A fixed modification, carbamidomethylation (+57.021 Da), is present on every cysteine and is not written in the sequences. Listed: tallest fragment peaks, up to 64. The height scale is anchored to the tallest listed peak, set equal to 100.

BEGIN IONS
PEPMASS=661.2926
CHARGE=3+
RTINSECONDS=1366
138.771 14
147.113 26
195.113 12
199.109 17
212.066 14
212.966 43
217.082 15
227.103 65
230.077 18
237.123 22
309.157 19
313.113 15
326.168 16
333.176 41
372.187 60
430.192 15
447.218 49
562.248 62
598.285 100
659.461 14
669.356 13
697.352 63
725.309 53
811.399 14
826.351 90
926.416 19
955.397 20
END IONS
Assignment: KGGEPEVNDTETYDNGEK - almost certain, 99%
Mods: none | Precursor error: +0.6 ppm | Matched intensity: 83% | Backbone bonds with an ion: 12 of 17 | Observed mass: 1980.856 Da
Assignments: 147.113: y1, 333.176: y3, 447.218: y4, 562.248: y5, 725.309: y6, 826.351: y7, 955.397: y8, 372.187: b4, 598.285: b6, 697.352: b7, 811.399: b8, 926.416: b9, 430.192: y4-17, 669.356: a7, 199.109: internal-EP-28, 217.082: internal-DT, 227.103: internal-EP, 230.077: internal-ND, 326.168: internal-PEV

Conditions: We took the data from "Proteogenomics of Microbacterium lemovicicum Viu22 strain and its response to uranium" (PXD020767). Material from Microbacterium sp. LEw-1055 was analysed. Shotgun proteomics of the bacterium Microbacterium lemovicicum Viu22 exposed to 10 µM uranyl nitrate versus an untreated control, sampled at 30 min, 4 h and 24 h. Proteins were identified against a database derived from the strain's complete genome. Experimental condition: strain: Viu22. enzyme=trypsin. The data come from Q Exactive HF.